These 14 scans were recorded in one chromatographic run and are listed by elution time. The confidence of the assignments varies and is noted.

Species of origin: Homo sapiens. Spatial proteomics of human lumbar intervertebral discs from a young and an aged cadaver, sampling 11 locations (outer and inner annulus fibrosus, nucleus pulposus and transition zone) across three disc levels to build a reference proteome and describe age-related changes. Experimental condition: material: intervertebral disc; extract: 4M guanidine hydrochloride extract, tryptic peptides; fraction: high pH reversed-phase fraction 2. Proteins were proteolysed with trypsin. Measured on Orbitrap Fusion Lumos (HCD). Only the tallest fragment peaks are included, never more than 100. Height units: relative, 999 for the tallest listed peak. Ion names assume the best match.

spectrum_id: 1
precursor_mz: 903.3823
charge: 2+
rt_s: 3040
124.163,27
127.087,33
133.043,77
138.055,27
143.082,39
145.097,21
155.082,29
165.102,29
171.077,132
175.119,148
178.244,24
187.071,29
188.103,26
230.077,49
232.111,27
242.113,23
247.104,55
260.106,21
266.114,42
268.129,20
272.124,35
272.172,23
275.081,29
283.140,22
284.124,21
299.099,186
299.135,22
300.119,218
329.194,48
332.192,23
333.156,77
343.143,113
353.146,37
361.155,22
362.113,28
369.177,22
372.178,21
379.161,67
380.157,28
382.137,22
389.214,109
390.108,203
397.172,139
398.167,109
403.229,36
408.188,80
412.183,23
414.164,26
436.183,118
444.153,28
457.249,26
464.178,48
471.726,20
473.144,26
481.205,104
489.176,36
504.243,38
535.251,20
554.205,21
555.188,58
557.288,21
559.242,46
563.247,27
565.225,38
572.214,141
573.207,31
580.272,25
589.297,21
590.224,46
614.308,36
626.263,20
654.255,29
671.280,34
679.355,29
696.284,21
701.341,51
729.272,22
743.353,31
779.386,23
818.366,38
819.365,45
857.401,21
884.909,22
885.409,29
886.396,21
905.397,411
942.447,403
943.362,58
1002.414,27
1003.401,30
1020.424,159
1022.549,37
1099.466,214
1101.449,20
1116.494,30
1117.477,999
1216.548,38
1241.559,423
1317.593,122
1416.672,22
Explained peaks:
133.04  imm(C(cam))
175.12  y1
230.08  b2
232.11  int C(cam)V-CO
260.11  int C(cam)V
275.08  int NC(cam)
300.12  int PN(deam)S
343.14  int C(cam)VT-H2O
361.16  int C(cam)VT
362.11  a3
389.21  y3
390.11  b3
489.18  b4
504.24  y4
559.24  y10++
572.21  b5-H2O
590.22  b5
671.28  b6-H2O
818.37  y7
905.40  y8
1002.41  y9-H2O
1003.40  y9-NH3
1020.42  y9
1099.47  y10-H2O
1117.48  y10
1216.55  y11
1317.59  y12
1416.67  y13
Hits:
#1 DNC(cam)VTVPN(deam)SGQEDVDR: almost certain
Species: Homo sapiens | Neutral mass: 1804.750 Da

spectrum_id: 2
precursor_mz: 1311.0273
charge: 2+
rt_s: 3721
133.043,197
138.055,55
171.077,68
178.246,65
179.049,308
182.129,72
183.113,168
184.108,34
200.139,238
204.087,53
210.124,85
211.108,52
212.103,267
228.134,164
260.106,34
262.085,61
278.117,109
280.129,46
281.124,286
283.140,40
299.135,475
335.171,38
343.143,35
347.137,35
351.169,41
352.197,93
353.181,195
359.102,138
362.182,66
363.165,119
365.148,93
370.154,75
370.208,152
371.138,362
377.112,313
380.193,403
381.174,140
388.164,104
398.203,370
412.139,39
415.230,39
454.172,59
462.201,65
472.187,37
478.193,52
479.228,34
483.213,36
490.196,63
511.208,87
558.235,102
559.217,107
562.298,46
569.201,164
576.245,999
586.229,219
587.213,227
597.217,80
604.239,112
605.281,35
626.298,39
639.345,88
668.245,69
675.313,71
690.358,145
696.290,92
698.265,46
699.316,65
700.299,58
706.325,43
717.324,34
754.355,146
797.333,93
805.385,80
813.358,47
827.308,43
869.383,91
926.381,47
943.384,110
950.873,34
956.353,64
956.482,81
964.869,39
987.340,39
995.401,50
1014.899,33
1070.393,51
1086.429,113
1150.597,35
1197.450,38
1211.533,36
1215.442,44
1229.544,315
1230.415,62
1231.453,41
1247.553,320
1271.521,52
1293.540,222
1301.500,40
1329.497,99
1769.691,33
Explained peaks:
133.04  imm(C(cam))
179.05  y1
200.14  a2
210.12  b2-H2O
211.11  b2-NH3
228.13  b2
260.11  y2-H2O
278.12  y2
281.12  int PNS-H2O
299.14  int PNS
347.14  y3-H2O
359.10  int C(cam)TD-H2O
365.15  y3
370.15  b3-H2O
371.14  b3-NH3
377.11  int C(cam)TD
388.16  b3
398.20  int VPNS
412.14  int HNC(cam)
472.19  b4-NH3
490.20  int C(cam)TDI
511.21  int HNC(cam)V
558.24  y5-H2O
559.22  y5-NH3
576.25  y5
586.23  b5-H2O
587.21  b5-NH3
604.24  b5
675.31  y6
699.32  b6-H2O
700.30  b6-NH3
717.32  b6
813.36  b7-H2O
943.38  b8-NH3
964.87  b16-H2O++
1014.90  b17-NH3++
1271.52  y11
1769.69  b15-NH3
Hits:
#1 QVC(cam)TDINEC(cam)ETGQHNC(cam)VPNSVC(cam): almost certain
Species: Homo sapiens | Neutral mass: 2620.040 Da

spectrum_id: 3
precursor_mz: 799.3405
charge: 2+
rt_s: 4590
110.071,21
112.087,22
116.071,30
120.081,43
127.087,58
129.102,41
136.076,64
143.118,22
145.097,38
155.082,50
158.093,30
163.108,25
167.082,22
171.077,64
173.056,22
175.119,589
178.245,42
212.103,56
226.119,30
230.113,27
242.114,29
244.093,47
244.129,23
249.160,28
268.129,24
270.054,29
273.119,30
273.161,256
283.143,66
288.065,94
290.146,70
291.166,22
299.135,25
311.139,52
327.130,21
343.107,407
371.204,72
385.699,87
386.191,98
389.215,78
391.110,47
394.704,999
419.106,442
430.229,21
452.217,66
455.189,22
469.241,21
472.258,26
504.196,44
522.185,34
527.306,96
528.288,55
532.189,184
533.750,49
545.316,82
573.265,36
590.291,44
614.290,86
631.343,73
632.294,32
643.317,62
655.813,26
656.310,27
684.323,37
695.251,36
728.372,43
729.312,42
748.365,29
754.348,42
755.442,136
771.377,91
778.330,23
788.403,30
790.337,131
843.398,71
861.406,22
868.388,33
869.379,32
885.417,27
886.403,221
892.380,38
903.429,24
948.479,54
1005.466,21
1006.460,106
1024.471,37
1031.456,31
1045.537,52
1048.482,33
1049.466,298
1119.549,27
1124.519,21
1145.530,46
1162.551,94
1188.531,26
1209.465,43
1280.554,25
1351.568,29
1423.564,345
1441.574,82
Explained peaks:
112.09  imm(R-NH3)
136.08  imm(Y)
158.09  y1-NH3
175.12  y1
244.09  int DQ
270.05  b3-H2O
273.12  y2-NH3
288.07  b3
290.15  y2
371.20  y3-H2O
385.70  y6-H2O++
386.19  y6-NH3++
389.22  y3
391.11  a4
394.70  y6++
419.11  b4
452.22  y7++
504.20  a5
522.19  int YDQD
527.31  y4-H2O
528.29  y4-NH3
532.19  b5
533.75  y8++
545.32  y4
590.29  y9++
643.32  y5-NH3
655.81  y10++
656.31  y10++ M+1
684.32  y11++
695.25  b6
771.38  y6-NH3
788.40  y6
790.34  p-H2O++
885.42  y7-H2O
886.40  y7-NH3
903.43  y7
1048.48  y8-H2O
1049.47  y8-NH3
1162.55  y9-NH3
1209.47  b10
1423.56  b12
Hits:
#1 C(pyrocam)SGMLYDQDRVDR: more likely than not
Neutral mass: 1596.666 Da

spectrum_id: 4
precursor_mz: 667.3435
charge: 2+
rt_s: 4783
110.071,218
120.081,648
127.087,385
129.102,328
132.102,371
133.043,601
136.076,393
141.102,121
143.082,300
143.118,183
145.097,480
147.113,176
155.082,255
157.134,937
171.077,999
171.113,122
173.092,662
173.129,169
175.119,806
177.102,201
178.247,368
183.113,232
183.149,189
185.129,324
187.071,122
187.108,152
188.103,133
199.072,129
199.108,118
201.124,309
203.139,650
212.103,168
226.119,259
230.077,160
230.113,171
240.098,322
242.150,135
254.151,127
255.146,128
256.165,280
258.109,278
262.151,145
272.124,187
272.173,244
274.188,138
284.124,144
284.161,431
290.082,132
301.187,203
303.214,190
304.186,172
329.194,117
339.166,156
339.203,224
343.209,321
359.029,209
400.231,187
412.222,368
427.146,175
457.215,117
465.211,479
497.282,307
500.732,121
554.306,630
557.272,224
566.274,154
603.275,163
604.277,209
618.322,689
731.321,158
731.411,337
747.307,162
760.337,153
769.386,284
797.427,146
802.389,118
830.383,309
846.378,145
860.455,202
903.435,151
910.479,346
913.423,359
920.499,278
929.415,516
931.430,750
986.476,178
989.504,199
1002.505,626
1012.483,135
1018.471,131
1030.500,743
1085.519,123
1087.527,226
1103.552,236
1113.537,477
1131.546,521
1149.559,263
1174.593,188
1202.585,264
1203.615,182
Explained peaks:
132.10  y1
133.04  imm(C(cam))
157.13  a2
185.13  b2
203.14  y2
304.19  y3
457.22  b8-H2O++
557.27  b10-H2O++
566.27  b10++
731.32  b6
802.39  a7
830.38  b7
903.44  a8
913.42  b8-H2O
931.43  b8
1002.51  a9
1012.48  b9-H2O
1030.50  b9
1103.55  a10
1113.54  b10-H2O
1131.55  b10
1149.56  y10
1174.59  a11
1202.59  b11
Hits:
#1 ALC(cam)DRDVTVTAI: almost certain
Species: Homo sapiens | Neutral mass: 1332.672 Da

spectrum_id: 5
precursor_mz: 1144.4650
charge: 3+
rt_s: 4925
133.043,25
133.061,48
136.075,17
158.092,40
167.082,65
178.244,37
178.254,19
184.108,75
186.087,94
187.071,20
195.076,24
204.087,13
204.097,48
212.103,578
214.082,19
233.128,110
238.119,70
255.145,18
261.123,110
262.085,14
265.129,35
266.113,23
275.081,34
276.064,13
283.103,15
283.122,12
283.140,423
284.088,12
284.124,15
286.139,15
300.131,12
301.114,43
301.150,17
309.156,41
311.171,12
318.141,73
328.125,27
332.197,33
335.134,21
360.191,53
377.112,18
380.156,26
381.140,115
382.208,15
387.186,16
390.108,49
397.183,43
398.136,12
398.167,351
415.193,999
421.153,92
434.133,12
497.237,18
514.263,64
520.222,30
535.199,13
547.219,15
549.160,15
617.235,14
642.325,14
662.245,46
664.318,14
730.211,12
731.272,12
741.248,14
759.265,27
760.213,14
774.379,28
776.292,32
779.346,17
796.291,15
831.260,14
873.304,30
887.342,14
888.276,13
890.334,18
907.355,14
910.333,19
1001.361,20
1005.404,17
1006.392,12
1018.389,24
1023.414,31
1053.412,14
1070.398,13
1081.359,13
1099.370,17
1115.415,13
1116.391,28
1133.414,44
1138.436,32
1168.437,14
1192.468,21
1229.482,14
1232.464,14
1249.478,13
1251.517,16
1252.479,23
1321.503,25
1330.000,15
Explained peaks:
133.04  imm(C(cam))
133.06  y1
136.08  imm(Y)
184.11  int PN-CO
186.09  y2-H2O
187.07  y2-NH3
204.10  y2
212.10  int PN
233.13  int PY-CO
261.12  int PY
262.09  int TC(cam)
275.08  int NC(cam)
276.06  int C(cam)D
283.14  int PNA
286.14  b3
300.13  y3-H2O
301.11  y3-NH3
311.17  int VPN
318.14  y3
360.19  int PYV
377.11  int DTC(cam)
382.21  int VPNA
387.19  b4
390.11  int C(cam)DN
397.18  y4-H2O
398.17  y4-NH3
415.19  y4
421.15  int C(cam)PY
434.13  int GDTC(cam)
497.24  y5-NH3
514.26  y5
520.22  int C(cam)PYV
535.20  int NC(cam)PY
547.22  b5
642.33  int PYVPNA
662.25  b6
759.27  b7-NH3
774.38  y7
776.29  b7
873.30  b8-NH3
890.33  b8
1001.36  b9-NH3
1018.39  b9
1115.42  b10-H2O
1116.39  b10-NH3
1133.41  b10
1192.47  b21++
1229.48  b11-NH3
Hits:
#1 IGDTC(cam)DNNQDIDEDGHQNNLDNC(cam)PYVPNAN: almost certain
Species: Homo sapiens | Neutral mass: 3430.373 Da

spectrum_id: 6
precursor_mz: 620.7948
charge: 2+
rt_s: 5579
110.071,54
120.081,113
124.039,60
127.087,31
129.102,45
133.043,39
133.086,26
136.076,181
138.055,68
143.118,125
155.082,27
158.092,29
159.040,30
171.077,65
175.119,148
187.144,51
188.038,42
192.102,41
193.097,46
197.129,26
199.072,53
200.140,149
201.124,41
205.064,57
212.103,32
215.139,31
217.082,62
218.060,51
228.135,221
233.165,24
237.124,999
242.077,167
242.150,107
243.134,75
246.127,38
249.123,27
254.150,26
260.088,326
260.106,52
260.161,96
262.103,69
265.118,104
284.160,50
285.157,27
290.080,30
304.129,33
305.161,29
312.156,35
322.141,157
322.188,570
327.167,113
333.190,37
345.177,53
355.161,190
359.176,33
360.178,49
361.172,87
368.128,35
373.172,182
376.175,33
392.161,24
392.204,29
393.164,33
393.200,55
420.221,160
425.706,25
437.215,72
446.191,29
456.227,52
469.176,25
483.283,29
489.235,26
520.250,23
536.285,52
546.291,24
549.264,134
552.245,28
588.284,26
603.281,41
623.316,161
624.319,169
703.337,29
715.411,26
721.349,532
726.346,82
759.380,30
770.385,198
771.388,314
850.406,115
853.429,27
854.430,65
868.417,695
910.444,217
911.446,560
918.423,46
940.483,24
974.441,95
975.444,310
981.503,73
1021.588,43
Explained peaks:
120.08  imm(F)
158.09  y1-NH3
159.04  b1
175.12  y1
242.08  b2-H2O
260.09  b2
333.19  y3
345.18  a3
355.16  b3-H2O
373.17  b3
420.22  y4
425.71  y8-H2O++
549.26  y5
603.28  b5-H2O
703.34  y7-H2O
721.35  y7
850.41  y8-H2O
868.42  y8
981.50  y9
Hits:
#1 (carb)-DTLFTAESGTR: more likely than not
Neutral mass: 1239.575 Da

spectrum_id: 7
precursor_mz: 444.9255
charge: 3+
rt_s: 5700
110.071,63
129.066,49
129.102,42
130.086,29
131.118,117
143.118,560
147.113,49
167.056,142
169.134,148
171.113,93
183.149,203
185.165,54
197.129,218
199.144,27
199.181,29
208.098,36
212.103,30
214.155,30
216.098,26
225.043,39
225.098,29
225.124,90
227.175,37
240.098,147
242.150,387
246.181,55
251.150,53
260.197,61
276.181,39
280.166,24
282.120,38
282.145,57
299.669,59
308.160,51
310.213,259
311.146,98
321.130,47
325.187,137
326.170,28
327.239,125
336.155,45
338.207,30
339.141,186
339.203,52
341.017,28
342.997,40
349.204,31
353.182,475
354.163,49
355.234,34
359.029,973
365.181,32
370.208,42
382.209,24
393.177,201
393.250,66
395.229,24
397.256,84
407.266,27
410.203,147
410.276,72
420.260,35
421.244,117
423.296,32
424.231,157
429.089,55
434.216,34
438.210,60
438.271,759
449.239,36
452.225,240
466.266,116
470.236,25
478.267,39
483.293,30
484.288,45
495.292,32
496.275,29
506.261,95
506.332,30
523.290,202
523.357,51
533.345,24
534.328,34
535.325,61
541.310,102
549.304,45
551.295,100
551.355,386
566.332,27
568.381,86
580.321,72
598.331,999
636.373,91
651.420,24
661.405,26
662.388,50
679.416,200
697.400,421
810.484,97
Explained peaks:
110.07  imm(H)
129.10  y1-H2O
130.09  y1-NH3
143.12  a2
147.11  y1
171.11  b2
260.20  y2
282.12  int GSH
282.15  b3
299.67  y6++
339.14  int GGSH
349.20  y7++
353.18  int LE(-h2o)Q
355.23  int QLL
382.21  a4
393.18  b4-NH3
397.26  y3
410.20  b4
466.27  int LE(-h2o)QL
484.29  y4
495.29  a5
506.26  b5-NH3
523.29  b5
541.31  y5
580.32  y6-H2O
598.33  y6
636.37  b6
697.40  y7
810.48  y8
Hits:
#1 GLE(-h2o)QLLVGGSHLK: highly likely
Species: Homo sapiens | Neutral mass: 1331.755 Da

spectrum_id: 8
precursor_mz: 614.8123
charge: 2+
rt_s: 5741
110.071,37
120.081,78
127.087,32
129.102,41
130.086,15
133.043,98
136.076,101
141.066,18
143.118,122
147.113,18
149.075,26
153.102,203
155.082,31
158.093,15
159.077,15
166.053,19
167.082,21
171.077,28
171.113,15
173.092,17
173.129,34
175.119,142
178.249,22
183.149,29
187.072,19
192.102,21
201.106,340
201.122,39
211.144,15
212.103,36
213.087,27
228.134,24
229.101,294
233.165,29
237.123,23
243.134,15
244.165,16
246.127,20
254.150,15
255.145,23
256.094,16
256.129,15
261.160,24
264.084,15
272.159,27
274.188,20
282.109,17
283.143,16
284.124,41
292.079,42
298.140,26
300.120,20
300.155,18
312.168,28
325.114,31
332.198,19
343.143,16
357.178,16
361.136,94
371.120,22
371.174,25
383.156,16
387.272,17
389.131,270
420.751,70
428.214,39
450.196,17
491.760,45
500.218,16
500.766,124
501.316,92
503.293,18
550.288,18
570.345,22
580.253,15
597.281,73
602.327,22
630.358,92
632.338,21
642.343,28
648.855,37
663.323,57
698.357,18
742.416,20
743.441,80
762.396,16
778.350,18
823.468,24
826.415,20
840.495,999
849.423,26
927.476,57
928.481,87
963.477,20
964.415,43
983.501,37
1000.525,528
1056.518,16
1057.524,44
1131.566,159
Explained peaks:
133.04  imm(C(cam))
158.09  y1-NH3
175.12  y1
183.15  int PL-CO
201.11  a2
211.14  int PL
228.13  int NL
229.10  b2
243.13  int LE
264.08  int MC(cam)-CO
274.19  y2
292.08  int MC(cam)
357.18  int LEN
361.14  a3
371.12  b3-H2O
371.17  int C(cam)PL
387.27  y3
389.13  b3
420.75  y7++
491.76  y8-H2O++
500.22  int C(cam)PLE
500.77  y8++
501.32  y4
630.36  y5
743.44  y6
823.47  y7-NH3
840.50  y7
983.50  y8-NH3
1000.53  y8
1131.57  y9
Hits:
#1 PMC(cam)PLENLVR: almost certain
Species: Homo sapiens | Neutral mass: 1227.610 Da

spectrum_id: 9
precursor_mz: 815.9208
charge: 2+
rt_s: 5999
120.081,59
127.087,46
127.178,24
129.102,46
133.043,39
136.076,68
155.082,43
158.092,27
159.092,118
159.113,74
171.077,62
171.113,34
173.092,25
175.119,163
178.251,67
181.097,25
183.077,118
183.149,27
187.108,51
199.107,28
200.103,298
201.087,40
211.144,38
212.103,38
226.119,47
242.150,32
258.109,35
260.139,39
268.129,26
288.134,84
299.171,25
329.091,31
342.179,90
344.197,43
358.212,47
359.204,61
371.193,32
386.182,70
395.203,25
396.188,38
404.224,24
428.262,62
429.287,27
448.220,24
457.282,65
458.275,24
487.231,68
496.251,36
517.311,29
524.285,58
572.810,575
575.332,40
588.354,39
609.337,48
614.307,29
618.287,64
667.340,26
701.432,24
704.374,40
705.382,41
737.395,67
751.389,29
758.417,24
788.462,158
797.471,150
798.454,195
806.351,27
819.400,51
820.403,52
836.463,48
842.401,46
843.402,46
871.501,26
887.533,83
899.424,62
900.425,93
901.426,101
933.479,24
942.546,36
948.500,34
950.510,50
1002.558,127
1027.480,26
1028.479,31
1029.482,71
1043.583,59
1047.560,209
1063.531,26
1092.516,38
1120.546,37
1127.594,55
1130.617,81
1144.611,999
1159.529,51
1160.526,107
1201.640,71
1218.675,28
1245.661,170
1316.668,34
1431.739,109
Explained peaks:
136.08  imm(Y)
158.09  y1-NH3
159.09  imm(W)
171.11  int TP-CO
175.12  y1
181.10  int TP-H2O
183.08  b2-NH3
199.11  int TP
200.10  b2
212.10  int PN
242.15  int QL
260.14  int WT-CO
288.13  int WT
342.18  int NVQ
386.18  b3
395.20  y3
487.23  b4
496.25  y4
524.29  y9++
572.81  y10++
609.34  y5
737.40  y6
836.46  y7
933.48  y8-NH3
950.51  y8
1047.56  y9
1127.59  y10-NH3
1144.61  y10
1245.66  y11
1431.74  y12
Hits:
#1 AQWTPPNVQLTGYR: almost certain
Species: Homo sapiens | Neutral mass: 1629.827 Da

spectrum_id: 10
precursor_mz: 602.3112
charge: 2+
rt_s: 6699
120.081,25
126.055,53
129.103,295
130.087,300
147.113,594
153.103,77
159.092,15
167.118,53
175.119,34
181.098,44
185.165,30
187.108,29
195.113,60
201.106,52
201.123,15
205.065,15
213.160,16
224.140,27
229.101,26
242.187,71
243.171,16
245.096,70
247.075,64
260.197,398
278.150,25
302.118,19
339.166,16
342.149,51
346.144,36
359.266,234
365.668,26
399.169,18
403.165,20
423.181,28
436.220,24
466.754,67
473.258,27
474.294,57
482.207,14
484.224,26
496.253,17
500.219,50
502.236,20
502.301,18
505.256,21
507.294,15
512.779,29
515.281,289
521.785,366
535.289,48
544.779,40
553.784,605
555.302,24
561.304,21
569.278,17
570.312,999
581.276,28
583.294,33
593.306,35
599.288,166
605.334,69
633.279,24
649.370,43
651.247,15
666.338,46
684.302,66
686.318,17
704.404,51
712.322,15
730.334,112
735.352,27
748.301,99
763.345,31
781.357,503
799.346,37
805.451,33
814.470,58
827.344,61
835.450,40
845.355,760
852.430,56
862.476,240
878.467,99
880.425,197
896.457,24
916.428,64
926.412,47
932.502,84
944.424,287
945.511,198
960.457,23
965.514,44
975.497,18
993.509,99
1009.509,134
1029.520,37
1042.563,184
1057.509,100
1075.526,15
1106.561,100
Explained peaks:
129.10  y1-H2O
130.09  y1-NH3
147.11  y1
167.12  a2
185.17  int VL-CO
195.11  b2
201.12  int TV
205.07  int M(ox)G
213.16  int VL
242.19  y2-H2O
243.17  y2-NH3
245.10  int PM(ox)
247.08  int MD
260.20  y2
278.15  b3-CH4SO
302.12  int PM(ox)G
342.15  b3
346.14  int VMD
359.27  y3
399.17  b4
403.17  int PM(ox)GT
436.22  b5-CH4SO
473.26  y9-CH4SO++
474.29  y4
482.21  b5-H2O
496.25  y9-H2O++
500.22  b5
502.24  int PM(ox)GTV
505.26  y9++
521.79  y10-CH4SO++
535.29  b6-CH4SO
544.78  y10-H2O++
553.78  y10++
570.31  p-CH4SO++
581.28  b6-H2O
593.31  p-H2O++
599.29  b6
605.33  y5
633.28  int PM(ox)GTVM
704.40  y6
712.32  b7-H2O
730.33  b7
781.36  b8-CH4SO
805.45  y7
827.34  b8-H2O
845.36  b8
862.48  y8
880.43  b9-CH4SO
916.43  a9
926.41  b9-H2O
944.42  b9
945.51  y9-CH4SO
993.51  b10-CH4SO
1009.51  y9
1029.52  a10
1042.56  y10-CH4SO
1057.51  b10
1106.56  y10
Hits:
#1 PPM(ox)GTVMDVLK: almost certain
Species: Homo sapiens | Neutral mass: 1202.608 Da

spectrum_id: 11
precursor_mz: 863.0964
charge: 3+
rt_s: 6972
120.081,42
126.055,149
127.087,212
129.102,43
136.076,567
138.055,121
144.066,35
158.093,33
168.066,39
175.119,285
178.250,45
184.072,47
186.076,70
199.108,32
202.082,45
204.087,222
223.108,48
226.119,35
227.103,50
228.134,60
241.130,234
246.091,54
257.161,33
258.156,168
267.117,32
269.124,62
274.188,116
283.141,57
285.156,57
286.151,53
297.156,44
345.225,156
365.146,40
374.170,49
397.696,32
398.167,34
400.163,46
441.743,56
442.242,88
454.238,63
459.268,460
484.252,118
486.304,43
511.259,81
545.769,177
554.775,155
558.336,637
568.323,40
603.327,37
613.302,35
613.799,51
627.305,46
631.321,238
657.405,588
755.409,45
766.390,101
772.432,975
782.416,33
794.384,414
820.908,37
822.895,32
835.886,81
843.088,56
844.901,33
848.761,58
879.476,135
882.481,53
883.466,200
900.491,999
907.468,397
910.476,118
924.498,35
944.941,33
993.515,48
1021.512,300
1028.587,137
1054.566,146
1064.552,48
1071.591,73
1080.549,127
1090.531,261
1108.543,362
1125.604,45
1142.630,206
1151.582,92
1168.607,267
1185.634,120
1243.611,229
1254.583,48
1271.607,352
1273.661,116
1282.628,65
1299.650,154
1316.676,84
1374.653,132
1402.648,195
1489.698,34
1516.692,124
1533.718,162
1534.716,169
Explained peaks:
120.08  imm(F)
136.08  imm(Y)
158.09  y1-NH3
175.12  y1
184.07  int NS-H2O
199.11  int PE-CO
202.08  int NS
227.10  int PE
228.13  int LN
241.13  b2-NH3
246.09  int MN
257.16  y2-NH3
258.16  b2
274.19  y2
285.16  int VNA
286.15  int NK(carb)
345.23  y3
365.15  int NSY
374.17  int PEF
397.70  b6++
441.74  y8-H2O++
442.24  y4-NH3
454.24  b7++
459.27  y4
484.25  b4
511.26  b8++
545.77  b9-H2O++
554.78  b9++
558.34  y5
603.33  a5
627.31  b10-H2O++
631.32  b5
657.41  y6
755.41  y7-NH3
766.39  a6
772.43  y7
794.38  b6
835.89  b13-NH3++
879.48  a7
882.48  y8-H2O
883.47  y8-NH3
900.49  y8
907.47  b7
993.52  a8
1021.51  b8
1054.57  y9-NH3
1071.59  y9
1080.55  a9
1090.53  b9-H2O
1108.54  b9
1168.61  y10-NH3
1185.63  y10
1243.61  y20++
1254.58  b10-NH3
1271.61  b10
1299.65  y11-NH3
1316.68  y11
1374.65  a11
1402.65  b11
1516.69  b12
Hits:
#1 TRPEFYLNSYMNK(carb)QDVVNAVR: highly likely
Species: Homo sapiens | Neutral mass: 2586.267 Da

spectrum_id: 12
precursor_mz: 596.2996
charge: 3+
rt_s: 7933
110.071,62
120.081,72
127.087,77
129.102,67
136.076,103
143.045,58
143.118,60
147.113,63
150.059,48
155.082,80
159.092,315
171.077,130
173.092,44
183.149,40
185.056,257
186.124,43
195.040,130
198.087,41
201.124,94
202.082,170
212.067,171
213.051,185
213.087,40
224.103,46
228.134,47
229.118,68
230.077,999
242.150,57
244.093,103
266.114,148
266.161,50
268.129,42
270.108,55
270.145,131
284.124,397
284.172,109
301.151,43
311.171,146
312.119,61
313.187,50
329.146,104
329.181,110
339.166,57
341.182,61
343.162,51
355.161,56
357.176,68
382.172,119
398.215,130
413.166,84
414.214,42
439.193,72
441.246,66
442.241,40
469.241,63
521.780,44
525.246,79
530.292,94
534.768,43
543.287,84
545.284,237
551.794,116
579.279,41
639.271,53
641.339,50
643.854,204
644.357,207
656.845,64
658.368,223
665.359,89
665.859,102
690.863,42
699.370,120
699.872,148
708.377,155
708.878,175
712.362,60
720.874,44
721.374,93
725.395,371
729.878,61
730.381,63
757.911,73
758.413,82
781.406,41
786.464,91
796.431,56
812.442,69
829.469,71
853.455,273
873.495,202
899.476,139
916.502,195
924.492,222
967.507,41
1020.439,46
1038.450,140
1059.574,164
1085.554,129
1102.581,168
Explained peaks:
110.07  imm(H)
120.08  imm(F)
129.10  y1-H2O
147.11  y1
159.09  imm(W)
202.08  a2
212.07  b2-H2O
213.05  b2-NH3
228.13  int GGI
230.08  b2
244.09  int EGG
266.16  y2-H2O
284.17  y2
301.15  a3
312.12  b3-NH3
329.15  b3
343.16  int NVE
357.18  int EGGI
398.22  y3
414.21  int GGIW
545.28  y4
551.79  y8++
641.34  y5-NH3
656.85  y11-NH3++
658.37  y5
665.36  y11++
665.86  y11++ M+1
720.87  y12-H2O++
729.88  y12++
730.38  y12++ M+1
812.44  y6-NH3
829.47  y6
899.48  y7-NH3
916.50  y7
1085.55  y8-NH3
1102.58  y8
Hits:
#1 DNVEGGIWSK(carb)IFNHK: highly likely
Species: Homo sapiens | Neutral mass: 1785.877 Da

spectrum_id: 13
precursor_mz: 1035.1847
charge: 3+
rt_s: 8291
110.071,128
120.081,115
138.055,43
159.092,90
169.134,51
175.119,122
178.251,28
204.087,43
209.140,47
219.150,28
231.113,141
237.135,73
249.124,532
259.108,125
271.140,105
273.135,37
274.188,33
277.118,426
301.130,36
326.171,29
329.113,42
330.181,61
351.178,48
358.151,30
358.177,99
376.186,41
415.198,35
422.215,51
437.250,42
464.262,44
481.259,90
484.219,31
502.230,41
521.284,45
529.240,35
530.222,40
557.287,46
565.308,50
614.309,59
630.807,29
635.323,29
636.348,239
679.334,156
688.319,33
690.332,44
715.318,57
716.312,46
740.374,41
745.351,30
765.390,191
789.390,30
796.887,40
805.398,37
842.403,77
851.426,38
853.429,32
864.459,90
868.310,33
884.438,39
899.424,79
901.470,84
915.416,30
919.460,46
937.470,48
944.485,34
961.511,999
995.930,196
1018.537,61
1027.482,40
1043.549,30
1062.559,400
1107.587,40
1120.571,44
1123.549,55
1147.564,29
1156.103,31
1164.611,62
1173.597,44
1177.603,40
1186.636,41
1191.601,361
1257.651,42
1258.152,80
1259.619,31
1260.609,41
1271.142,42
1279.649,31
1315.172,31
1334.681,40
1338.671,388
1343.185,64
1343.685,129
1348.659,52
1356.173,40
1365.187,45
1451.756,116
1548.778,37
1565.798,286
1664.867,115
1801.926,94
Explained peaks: none
Hits: no confident match
Neutral mass: 3102.532 Da

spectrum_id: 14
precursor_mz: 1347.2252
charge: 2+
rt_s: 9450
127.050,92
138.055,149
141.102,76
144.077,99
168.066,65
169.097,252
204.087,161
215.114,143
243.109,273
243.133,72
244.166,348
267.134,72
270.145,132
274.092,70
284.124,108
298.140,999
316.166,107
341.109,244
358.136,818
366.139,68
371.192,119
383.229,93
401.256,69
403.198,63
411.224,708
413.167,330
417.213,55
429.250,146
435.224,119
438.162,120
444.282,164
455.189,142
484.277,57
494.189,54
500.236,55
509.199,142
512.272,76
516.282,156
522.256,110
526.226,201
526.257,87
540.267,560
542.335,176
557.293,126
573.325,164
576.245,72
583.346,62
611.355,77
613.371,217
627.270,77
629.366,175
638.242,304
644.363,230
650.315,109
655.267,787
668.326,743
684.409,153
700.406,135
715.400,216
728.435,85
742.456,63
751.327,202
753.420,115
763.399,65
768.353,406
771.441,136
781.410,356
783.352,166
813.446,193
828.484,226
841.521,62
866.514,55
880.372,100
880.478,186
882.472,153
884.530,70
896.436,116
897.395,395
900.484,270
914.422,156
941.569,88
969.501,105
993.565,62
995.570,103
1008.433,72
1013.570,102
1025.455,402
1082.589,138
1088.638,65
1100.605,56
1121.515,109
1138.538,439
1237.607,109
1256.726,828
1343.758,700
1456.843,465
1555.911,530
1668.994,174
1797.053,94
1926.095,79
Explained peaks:
141.10  int PA-CO
144.08  a1
169.10  int PA
215.11  a2
243.11  b2
243.13  int EL
244.17  y2
284.12  int ADP
298.14  int PAE
316.17  int PAF
341.11  b3-NH3
358.14  b3
371.19  int LEQ
403.20  int SPAF
411.22  int PAEL
413.17  int DPAE
429.25  int PAFI
438.16  b4-NH3
444.28  y4
455.19  b4
484.28  int LEQI
500.24  int ELEQ
509.20  b5-NH3
526.23  b5
540.27  int PAELE
542.34  int PAFIL
573.33  y5
613.37  int PAFILA
627.27  a6
638.24  b6-NH3
644.36  y6
655.27  b6
668.33  int PAELEQ
715.40  y7
751.33  b7-NH3
768.35  b7
828.48  y8
880.37  b8-NH3
897.40  b8
941.57  y9
1008.43  b9-NH3
1025.46  b9
1088.64  y10
1121.52  b10-NH3
1138.54  b10
1237.61  b11
1256.73  y12
1343.76  y13
1456.84  y14
1555.91  y15
1668.99  y16
1797.05  y17
1926.10  y18
Hits:
#1 (cam)-NADPAELEQIVLSPAFILAAESLPK: less likely
Neutral mass: 2692.436 Da